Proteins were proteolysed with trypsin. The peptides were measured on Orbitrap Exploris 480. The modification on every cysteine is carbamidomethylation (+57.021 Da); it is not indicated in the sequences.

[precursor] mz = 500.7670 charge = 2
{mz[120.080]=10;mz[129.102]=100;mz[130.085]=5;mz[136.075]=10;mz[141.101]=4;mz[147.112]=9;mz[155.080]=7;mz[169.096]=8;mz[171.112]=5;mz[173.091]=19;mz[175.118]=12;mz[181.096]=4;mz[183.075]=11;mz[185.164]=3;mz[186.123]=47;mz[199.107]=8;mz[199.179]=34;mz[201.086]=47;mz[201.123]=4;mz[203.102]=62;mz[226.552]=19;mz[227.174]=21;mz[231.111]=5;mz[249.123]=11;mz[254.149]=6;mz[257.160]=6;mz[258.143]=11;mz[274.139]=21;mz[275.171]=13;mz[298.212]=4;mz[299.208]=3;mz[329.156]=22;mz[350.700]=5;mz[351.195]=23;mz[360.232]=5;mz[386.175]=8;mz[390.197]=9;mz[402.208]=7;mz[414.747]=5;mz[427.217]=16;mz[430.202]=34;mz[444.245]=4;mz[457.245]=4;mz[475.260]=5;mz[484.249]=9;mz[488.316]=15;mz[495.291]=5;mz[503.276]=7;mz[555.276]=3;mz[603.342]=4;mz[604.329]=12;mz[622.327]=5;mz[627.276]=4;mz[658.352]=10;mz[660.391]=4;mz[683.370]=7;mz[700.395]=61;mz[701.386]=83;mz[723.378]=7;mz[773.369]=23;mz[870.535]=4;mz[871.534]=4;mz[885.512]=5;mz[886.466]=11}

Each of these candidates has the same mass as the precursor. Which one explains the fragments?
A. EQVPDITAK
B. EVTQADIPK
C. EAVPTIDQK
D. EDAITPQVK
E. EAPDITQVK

C: EAVPTIDQK. Matched b and y ions: 1 for A, 1 for B, 8 for C, 1 for D and 2 for E.

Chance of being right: 99%
Interpreted peaks:
* 129.102 = y(1)-H2O
* 130.085 = y(1)-NH3
* 147.112 = y(1)
* 173.091 = a(2)
* 183.075 = b(2)-H2O
* 201.086 = b(2)
* 257.160 = y(2)-H2O
* 258.143 = y(2)-NH3
* 275.171 = y(2)
* 351.195 = y(6)++
* 390.197 = y(3)
* 427.217 = internal PTID
* 503.276 = y(4)
* 555.276 = internal PTIDQ
* 604.329 = y(5)
* 683.370 = y(6)-H2O
* 701.386 = y(6)